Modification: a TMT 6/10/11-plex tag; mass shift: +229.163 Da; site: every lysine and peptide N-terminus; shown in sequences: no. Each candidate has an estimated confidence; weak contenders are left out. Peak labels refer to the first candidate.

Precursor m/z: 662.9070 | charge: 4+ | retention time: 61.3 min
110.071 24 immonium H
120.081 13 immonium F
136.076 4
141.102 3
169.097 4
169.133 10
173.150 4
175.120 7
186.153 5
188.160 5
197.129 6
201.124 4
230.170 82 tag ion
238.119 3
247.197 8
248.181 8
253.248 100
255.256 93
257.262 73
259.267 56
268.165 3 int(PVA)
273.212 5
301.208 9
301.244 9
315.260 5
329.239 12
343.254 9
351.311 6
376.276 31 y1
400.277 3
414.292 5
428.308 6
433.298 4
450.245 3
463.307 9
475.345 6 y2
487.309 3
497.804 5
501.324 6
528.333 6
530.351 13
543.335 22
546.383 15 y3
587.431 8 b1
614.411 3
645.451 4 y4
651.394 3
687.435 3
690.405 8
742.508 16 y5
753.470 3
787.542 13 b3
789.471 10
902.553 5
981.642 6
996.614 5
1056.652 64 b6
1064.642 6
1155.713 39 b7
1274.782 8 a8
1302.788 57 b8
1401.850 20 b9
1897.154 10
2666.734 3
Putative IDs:
1) KLSPGDVFVIPASHPVAVK - 0.99
PTMs: only the fixed ones; Calculated mass: 2647.6034 Da; Mass error: -1.7 ppm; Share of listed intensity explained: 40%; Bond coverage: 11 of 18; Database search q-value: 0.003; Source protein: Cupin type-1 domain-containing protein (KIW84_056028, A0A9D4X1R0); Protein positions: 358-376; Taxon: Pisum sativum; Cleavage: one end was not made by the enzyme; Stretches of unproven order: L2-S3, P4-D6, I10-H14

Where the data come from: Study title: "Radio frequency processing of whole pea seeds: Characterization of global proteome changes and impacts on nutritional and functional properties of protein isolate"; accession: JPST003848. The biological material was derived from Lathyrus oleraceus subsp. oleraceus. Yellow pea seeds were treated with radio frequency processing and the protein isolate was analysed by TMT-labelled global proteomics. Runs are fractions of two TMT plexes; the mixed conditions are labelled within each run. Protein isolate from pea seeds, TMT labelling, fractionation into 8 fractions per plex, LC-MS/MS on Q Exactive. Sample details: material: seed protein isolate. Proteins were proteolysed with trypsin. Source instrument: Q Exactive.